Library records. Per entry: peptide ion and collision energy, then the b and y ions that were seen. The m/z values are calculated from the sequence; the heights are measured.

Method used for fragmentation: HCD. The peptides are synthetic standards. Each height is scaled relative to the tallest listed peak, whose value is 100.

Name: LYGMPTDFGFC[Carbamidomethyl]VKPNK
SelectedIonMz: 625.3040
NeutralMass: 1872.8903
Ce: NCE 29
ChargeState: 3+
m_z: [147.11,261.16,277.15,334.18,358.21,486.30,548.78,606.30,656.82,705.35,745.40,770.87,799.38,880.91,892.47,949.49,1096.56,1211.59,1312.64,1409.69]
abundance: [9,7,12,36,14,6,2,3,3,100,7,7,25,9,2,9,9,6,2,3]
ion: ["y1","y2","b2","b3","y3","y4","y9++","y10++","y11++","y12++","y6","y13++","y14++","y15++","y7","y8","y9","y10","y11","y12"]

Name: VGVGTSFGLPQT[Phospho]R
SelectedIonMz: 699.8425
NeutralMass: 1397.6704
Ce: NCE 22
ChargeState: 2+
m_z: [256.17,414.23,501.27,572.26,581.24,621.80,648.34,694.33,751.35,818.44,898.42,985.45,1086.50,1143.52]
abundance: [5,6,6,9,100,26,15,14,41,36,27,26,9,22]
ion: ["b3","b5","b6","y10++","y4","y11++","b7","y5","y6","b9","y7","y8","y9","y10"]

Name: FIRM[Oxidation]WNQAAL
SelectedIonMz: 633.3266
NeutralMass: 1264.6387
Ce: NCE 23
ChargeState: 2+
m_z: [132.10,203.14,274.18,496.74,532.26,567.78,750.38,864.42,992.48,1005.49,1063.51,1134.55]
abundance: [12,24,12,41,100,65,12,18,29,18,41,12]
ion: ["y1","y2","y3","b7++","b8++","b9++","b5","b6","b7","y8","b8","b9"]

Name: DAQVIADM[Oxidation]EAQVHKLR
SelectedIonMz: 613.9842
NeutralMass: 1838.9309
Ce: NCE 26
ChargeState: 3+
m_z: [175.12,187.07,288.20,315.13,414.20,416.30,527.28,553.36,564.30,598.32,621.82,657.34,713.88,763.41,780.48,827.44,851.52,980.56]
abundance: [2,14,2,40,25,3,5,5,9,2,19,72,100,66,3,11,3,1]
ion: ["y1","b2","y2","b3","b4","y3","b5","y4","y9++","b6","y10++","y11++","y12++","y13++","y6","y14++","y7","y8"]

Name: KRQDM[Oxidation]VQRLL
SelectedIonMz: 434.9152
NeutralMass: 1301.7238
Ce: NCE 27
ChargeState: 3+
m_z: [132.10,245.19,264.65,338.17,387.70,401.29,528.29,529.35,586.32,587.82,628.41,775.45]
abundance: [21,3,41,10,10,28,21,100,7,31,59,17]
ion: ["y1","y2","b4++","b5++","b6++","y3","b4","y4","b9++","y9++","y5","y6"]

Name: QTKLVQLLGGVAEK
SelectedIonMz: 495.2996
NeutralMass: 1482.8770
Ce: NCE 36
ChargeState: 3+
m_z: [147.11,230.11,276.16,347.19,446.26,471.29,503.28,560.30,570.36,673.39,698.42,786.47,811.50]
abundance: [17,1,18,35,6,5,12,100,8,43,9,13,4]
ion: ["y1","b2","y2","y3","y4","b4","y5","y6","b5","y7","b6","y8","b7"]